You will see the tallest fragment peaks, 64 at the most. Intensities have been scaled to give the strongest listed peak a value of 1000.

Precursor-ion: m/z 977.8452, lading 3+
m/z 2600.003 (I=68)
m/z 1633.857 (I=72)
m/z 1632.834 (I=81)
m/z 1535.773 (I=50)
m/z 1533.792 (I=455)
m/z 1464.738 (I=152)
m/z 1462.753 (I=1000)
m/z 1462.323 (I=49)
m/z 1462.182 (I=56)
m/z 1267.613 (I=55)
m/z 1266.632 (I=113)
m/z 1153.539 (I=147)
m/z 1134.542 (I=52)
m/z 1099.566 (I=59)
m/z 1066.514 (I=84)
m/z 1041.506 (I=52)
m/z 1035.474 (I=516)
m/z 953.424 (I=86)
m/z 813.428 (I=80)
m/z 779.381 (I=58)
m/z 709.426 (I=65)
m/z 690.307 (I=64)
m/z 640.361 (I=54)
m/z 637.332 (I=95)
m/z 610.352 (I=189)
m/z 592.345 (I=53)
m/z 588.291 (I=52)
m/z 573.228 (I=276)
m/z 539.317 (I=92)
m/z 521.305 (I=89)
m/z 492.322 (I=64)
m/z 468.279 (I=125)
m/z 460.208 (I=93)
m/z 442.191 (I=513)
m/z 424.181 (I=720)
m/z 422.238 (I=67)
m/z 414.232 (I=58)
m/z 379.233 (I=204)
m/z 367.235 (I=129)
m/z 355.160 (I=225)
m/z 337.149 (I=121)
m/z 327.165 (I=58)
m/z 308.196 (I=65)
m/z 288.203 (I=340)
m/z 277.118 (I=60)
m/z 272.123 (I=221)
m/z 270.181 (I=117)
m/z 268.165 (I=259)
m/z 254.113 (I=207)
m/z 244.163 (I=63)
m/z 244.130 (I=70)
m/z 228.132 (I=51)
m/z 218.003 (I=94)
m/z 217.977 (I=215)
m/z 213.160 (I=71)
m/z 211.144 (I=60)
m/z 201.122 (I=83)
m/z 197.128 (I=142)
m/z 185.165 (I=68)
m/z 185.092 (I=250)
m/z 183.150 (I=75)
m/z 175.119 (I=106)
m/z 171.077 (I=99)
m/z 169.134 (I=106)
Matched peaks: y1 +R 175.12, y2 +L 288.20, y5 +FSD 637.33, y8 +NSD 953.42, y9 +I 1066.51, y10 +S 1153.54, y11 +L 1266.63, y13 +PV 1462.75, y14 +A 1533.79, y15 +V 1632.83, b2 +[+42.0106]-AA 185.09, b3 +S 272.12, b5 +TS 460.21, b7 +MV 690.31, b3-18 254.11, b4-18 355.16, b5-18 442.19, b6-18 573.23, a3 244.13, int. VP-28 169.13, int. VL-28 185.17, int. VP 197.13, int. VT 201.12, int. VL 213.16, int. IN 228.13, int. PVA 268.17, int. VAV 270.18, int. VPVA 367.24, int. PVAVT 468.28, int. PVAVTA 539.32
Proposed sequence: [+42.0106]-AASTSMVPVAVTAAVAPVLSINSDFSDLR [0.99]
Modified residues: acetylation on the N-terminus; Elemental formula: C128H211N33O43S; Calculated mass: 2930.5059 Da; Precursor mass error: +2.7 ppm; Backbone bonds with an ion: 14 of 28; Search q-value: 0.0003; Protein match: Cell division cycle protein 23 homolog (CDC23, Q9UJX2); Protein positions: 2-30

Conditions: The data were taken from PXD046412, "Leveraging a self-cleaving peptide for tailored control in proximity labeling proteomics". The sample was taken from Homo sapiens. Sample details: material: cells; extract: streptavidin pull-down of biotinylated proteins. Peptides were produced with trypsin as the protease. Spectra were acquired on Q Exactive HF. Fragment m/z values are singly charged equivalents where a charge could be assigned, and as recorded otherwise.